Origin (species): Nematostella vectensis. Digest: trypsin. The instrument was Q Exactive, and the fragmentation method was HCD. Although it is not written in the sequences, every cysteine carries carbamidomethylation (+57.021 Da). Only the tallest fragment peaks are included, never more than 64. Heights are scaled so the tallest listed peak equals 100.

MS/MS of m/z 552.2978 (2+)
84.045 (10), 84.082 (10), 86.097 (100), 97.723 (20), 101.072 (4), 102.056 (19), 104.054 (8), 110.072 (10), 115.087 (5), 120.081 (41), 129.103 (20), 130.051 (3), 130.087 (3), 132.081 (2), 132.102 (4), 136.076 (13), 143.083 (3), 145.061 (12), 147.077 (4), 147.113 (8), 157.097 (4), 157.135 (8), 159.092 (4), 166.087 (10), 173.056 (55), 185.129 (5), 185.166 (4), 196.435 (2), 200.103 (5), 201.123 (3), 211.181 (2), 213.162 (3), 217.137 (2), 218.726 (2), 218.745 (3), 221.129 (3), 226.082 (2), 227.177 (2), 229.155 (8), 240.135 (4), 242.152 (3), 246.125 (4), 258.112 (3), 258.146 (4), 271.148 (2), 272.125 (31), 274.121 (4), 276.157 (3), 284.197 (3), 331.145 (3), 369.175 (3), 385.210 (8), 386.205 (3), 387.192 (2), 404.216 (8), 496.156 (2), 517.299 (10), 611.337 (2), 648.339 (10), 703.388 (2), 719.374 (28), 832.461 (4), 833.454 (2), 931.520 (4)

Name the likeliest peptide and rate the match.
[+43.0058]-EVLAMIQEK
Match confidence: highly likely, 90%

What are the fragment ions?
147.113 y1
276.157 y2
404.216 y3
517.299 y4
648.339 y5
719.374 y6
832.461 y7
173.056 b1
272.125 b2
385.210 b3
129.103 y1-H2O
130.087 y1-NH3
258.146 y2-H2O
386.205 y3-H2O
387.192 y3-NH3
145.061 a1
157.135 int(LA-CO)
185.129 int(LA)
185.166 int(VL-CO)
213.162 int(VL)
242.152 int(IQ)
284.197 int(VLA)
84.045 imm E-H2O
84.082 imm K-NH3
86.097 imm L/I
101.072 imm Q
102.056 imm E
104.054 imm M

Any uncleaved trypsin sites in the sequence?
No missed sites.

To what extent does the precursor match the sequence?
Taking 552.2919 as the calculated m/z, the error equals +10.7 ppm.

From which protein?
Spectrin beta chain (NEMVEDRAFT_v1g165235, A7S1C0), residues 1796 to 1804.